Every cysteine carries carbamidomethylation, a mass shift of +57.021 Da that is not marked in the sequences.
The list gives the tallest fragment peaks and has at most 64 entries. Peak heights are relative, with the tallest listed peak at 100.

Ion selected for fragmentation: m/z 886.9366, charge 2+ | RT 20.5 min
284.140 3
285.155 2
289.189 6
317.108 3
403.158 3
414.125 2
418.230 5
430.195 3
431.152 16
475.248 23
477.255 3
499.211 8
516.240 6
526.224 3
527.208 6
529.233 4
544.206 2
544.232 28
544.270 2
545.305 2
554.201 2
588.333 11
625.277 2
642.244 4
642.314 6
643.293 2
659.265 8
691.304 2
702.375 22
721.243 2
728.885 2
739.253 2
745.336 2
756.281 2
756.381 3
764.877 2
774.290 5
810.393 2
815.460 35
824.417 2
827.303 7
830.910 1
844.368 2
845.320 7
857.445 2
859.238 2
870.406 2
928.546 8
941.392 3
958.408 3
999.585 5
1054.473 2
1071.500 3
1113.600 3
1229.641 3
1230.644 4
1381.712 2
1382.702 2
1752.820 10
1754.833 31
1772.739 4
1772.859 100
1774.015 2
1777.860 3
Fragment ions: y3 +AAK 289.19 | y4 +E 418.23 | y5 +G 475.25 | y6 +I 588.33 | y7 +N 702.38 | y8 +L 815.46 | y9 +I 928.55 | y10 +A 999.59 | y12 +DD 1229.64 | y14++ +NI 728.89 | b3 +NSD 317.11 | b4 +N 431.15 | b5 +I 544.23 | b6 +D 659.27 | b7 +D 774.29 | b8 +A 845.32 | b9 +I 958.41 | b10 +L 1071.50 | b4-NH3 414.13 | b5-H2O 526.22 | b5-NH3 527.21 | b6-NH3 642.24 | b7-H2O 756.28 | b8-H2O 827.30 | b9-NH3 941.39 | b10-NH3 1054.47 | a4 403.16 | a5 516.24 | prec 1772.86 | int(NIG) 285.16 | int(SDNI) 430.20 | y12 iso1 1230.64
Peptide matches:
* NSDNIDDAILNIGEAAK (0.99)
Mods: none
Molecular formula: C73H121N21O30
Theoretical neutral mass: 1771.8588 Da
Organism: Akkermansia muciniphila
Precursor neutral mass: 1771.859 Da

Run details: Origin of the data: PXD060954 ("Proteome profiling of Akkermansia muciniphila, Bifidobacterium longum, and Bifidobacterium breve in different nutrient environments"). The sample was sourced from Akkermansia muciniphila ATCC BAA-835. Sample details: strain: ATCC BAA-835; treatment: monoculture; medium: BHI base medium; material: cell pellet; time: 24 h. The proteins underwent trypsin digestion. MS/MS acquired on timsTOF Pro.